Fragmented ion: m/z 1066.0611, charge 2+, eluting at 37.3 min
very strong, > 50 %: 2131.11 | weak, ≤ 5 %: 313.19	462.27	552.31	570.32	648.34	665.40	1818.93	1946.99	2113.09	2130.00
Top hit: IAQVGTISANGDKEVGEMIAK
Estimated probability: 90%
Mods: none; Error: +4.0 ppm; Share of listed intensity explained: 96%; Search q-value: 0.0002; Protein match: Chaperonin GroEL (groEL, B8H163); Organism: Caulobacter vibrioides; Neutral mass: 2130.108 Da; Specificity: one end was not made by the enzyme; Order not fixed by the main ion series: I1-A2, V4-T6, I7-V15, G16-E17, M18-K21
Identified fragments: 462.27 y_4, 648.34 y_6, 1818.93 y_18, 1946.99 y_19, 313.19 b_3, 570.32 b_6, 552.31 b_6-H2O, 665.40 b_7-H2O, 2131.11 parent

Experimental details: The specimen is from Caulobacter vibrioides NA1000. Cleaved with trypsin. Recorded on timsTOF Pro.